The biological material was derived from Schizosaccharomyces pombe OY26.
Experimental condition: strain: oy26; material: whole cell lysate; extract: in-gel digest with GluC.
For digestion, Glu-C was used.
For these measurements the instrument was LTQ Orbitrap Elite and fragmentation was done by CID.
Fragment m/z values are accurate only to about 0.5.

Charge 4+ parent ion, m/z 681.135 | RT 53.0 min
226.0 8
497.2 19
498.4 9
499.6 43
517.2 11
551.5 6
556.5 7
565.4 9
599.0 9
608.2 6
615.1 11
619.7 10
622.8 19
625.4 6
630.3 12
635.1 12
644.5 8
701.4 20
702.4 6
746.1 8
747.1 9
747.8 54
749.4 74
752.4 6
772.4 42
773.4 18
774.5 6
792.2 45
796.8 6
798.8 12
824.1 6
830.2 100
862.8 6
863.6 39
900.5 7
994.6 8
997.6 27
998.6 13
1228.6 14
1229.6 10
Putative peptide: AYNKARPQTVVPKAAEPKAALNRVE (confidence 0.99)
Mods: none
Chemical formula: C120H201N37O35
Calculated monoisotopic mass: 2720.5086 Da
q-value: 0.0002
Protein match: Probable pyruvate decarboxylase Pdc101 (pdc101, Q92345)
Protein positions: 351-375
Taxon: Schizosaccharomyces pombe
Fragment ions: 517.2 y4, 630.3 y5, 701.4 y6, 772.4 y7, 900.5 y8, 997.6 y9, 499.6 y9²⁺, 747.8 y14²⁺, 796.8 y15²⁺, 749.4 y21³⁺, 792.2 y22³⁺, 830.2 y23³⁺, 565.4 b10²⁺, 1228.6 b11, 615.1 b11²⁺, 798.8 b15²⁺, 862.8 b16²⁺, 608.2 b17³⁺, 635.1 y12²⁺ or y18-H2O³⁺, 702.4 y6 M+1, 773.4 y7 M+1, 998.6 y9 M+1, 1229.6 b11 M+1